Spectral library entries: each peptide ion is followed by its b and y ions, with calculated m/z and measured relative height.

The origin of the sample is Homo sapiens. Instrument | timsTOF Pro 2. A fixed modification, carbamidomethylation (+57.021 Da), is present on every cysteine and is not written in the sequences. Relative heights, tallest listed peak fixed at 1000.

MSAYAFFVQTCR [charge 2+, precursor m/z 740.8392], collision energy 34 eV
219.080|688 = b2
290.117|1000 = b3
335.150|909 = y2
436.197|643 = y3
453.180|604 = b4
524.217|520 = b5
564.256|331 = y4
663.324|539 = y5
671.286|455 = b6
810.393|955 = y6
818.354|591 = b7
957.461|792 = y7
1028.498|526 = y8
1045.481|786 = b9
1191.562|247 = y9
1262.599|273 = y10
1349.631|331 = y11

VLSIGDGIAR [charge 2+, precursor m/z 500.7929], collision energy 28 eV
213.160|222 = b2
300.192|148 = b3
416.262|211 = y4
531.289|181 = y5
588.310|592 = y6
701.394|268 = y7
755.430|89 = b8
788.426|1000 = y8
901.510|206 = y9

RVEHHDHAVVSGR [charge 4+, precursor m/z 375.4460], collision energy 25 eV
319.172|981 = y3
330.172|439 = b5²⁺
385.219|618 = b3
387.686|618 = b6²⁺
418.241|790 = y4
456.215|688 = b7²⁺
491.734|599 = b8²⁺
517.309|458 = y5
522.278|650 = b4
541.268|930 = b9²⁺
588.346|644 = y6
622.300|458 = y11²⁺
659.337|458 = b5
725.405|369 = y7
774.364|1000 = b6

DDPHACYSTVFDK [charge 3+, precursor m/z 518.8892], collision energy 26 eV
409.208|278 = y3
465.173|271 = b4
508.277|577 = y4
536.210|412 = b5
609.324|259 = y5
614.277|882 = y10²⁺
662.803|1000 = y11²⁺
696.241|286 = b6
696.356|439 = y6
720.317|416 = y12²⁺
859.304|216 = b7
859.420|361 = y7
1019.450|224 = y8
1090.487|298 = y9
1146.452|35 = b10

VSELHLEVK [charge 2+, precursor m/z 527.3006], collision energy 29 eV
246.181|1000 = y2
488.308|592 = y4
566.293|472 = b5
625.367|752 = y5
679.377|696 = b6
738.451|536 = y6
808.420|936 = b7
867.493|376 = y7
907.488|832 = b8
954.525|640 = y8

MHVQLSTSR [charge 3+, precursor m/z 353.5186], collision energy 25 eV
262.151|992 = y2
269.107|842 = b2
363.199|608 = y3
368.175|292 = b3
450.231|758 = y4
496.234|300 = b4
563.315|900 = y5
609.318|1000 = b5
691.373|608 = y6